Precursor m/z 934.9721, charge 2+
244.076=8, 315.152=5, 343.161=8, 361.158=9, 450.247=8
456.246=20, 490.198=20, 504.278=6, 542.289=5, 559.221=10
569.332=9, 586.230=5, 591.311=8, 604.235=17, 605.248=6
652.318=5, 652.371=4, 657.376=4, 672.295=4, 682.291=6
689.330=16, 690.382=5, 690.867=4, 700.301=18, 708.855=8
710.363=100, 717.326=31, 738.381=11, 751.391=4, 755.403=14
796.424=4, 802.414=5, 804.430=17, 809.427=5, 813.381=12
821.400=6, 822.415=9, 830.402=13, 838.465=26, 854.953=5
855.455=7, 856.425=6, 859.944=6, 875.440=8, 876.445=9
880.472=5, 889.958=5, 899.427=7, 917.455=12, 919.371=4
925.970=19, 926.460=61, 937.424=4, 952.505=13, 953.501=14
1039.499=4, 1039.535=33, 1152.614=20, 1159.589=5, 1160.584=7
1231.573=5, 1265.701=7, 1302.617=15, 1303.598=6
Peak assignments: none
Peptide candidates: no confident match

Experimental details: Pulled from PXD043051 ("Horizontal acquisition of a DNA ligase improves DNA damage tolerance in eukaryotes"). The sample comes from Adineta vaga. Protease for the digest: trypsin. Note that the instrument was timsTOF Pro.